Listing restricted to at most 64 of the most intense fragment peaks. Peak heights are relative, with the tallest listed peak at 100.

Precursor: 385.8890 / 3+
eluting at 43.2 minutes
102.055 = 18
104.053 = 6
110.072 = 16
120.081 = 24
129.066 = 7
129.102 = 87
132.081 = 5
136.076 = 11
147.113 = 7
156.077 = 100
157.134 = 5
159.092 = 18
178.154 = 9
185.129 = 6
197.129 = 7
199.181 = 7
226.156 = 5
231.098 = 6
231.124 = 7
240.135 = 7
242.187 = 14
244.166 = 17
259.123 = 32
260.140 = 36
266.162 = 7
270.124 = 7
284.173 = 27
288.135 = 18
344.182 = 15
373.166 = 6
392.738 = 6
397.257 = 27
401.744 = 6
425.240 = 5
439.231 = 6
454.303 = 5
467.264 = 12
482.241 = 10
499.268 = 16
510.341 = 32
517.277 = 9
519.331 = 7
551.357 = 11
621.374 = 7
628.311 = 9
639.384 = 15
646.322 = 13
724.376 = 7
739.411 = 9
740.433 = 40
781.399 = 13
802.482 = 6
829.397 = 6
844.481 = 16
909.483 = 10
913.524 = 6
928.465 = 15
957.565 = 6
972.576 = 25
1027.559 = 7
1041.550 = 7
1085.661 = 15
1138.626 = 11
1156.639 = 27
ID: KTWTELLKH [firm, 99%]
Modifications: none
Formula: C54H86N14O14
Calculated mass: 1154.6448 Da
Explained intensity: 40%
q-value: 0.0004
Protein match: Transcription factor IIIA (GTF3A, Q92664)
Protein positions: 200-208
Taxon: Homo sapiens
Order taken from the database: T2-W3
Fragment ions:
102.055 = 18 = immonium E
104.053 = 6 = ?
110.072 = 16 = immonium H
120.081 = 24 = ?
129.066 = 7 = ?
129.102 = 87 = ?
132.081 = 5 = ?
136.076 = 11 = ?
147.113 = 7 = ?
156.077 = 100 = y1
157.134 = 5 = ?
159.092 = 18 = immonium W
178.154 = 9 = ?
185.129 = 6 = ?
197.129 = 7 = ?
199.181 = 7 = ?
226.156 = 5 = ?
231.098 = 6 = ?
231.124 = 7 = ?
240.135 = 7 = ?
242.187 = 14 = ?
244.166 = 17 = ?
259.123 = 32 = ?
260.140 = 36 = ?
266.162 = 7 = y2-H2O
270.124 = 7 = ?
284.173 = 27 = y2
288.135 = 18 = ?
344.182 = 15 = TEL internal
373.166 = 6 = ?
392.738 = 6 = ?
397.257 = 27 = y3
401.744 = 6 = ?
425.240 = 5 = ?
439.231 = 6 = ?
454.303 = 5 = ?
467.264 = 12 = ?
482.241 = 10 = ?
499.268 = 16 = b4-H2O
510.341 = 32 = y4
517.277 = 9 = b4
519.331 = 7 = ?
551.357 = 11 = ?
621.374 = 7 = y5-H2O
628.311 = 9 = b5-H2O
639.384 = 15 = y5
646.322 = 13 = b5
724.376 = 7 = ?
739.411 = 9 = ?
740.433 = 40 = y6
781.399 = 13 = ?
802.482 = 6 = ?
829.397 = 6 = ?
844.481 = 16 = ?
909.483 = 10 = y7-NH3
913.524 = 6 = ?
928.465 = 15 = ?
957.565 = 6 = ?
972.576 = 25 = ?
1027.559 = 7 = y8
1041.550 = 7 = ?
1085.661 = 15 = ?
1138.626 = 11 = ?
1156.639 = 27 = ?

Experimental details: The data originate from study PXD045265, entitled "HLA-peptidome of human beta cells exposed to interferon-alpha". The sample was taken from Homo sapiens. HLA-I immunoprecipitation with W6/32 antibody, peptides eluted in 10% acetic acid, fractionated by RP-HPLC (odd/even pools), analysed on Ultimate 3000 RSLCnano with Fusion Lumos, C18 column, DDA, label-free. Sample conditions: strain: ECN90 beta-cell line; material: pancreatic beta cells; treatment: interferon-alpha; fraction: even HPLC fractions pool. Measurement was carried out with no protease digestion.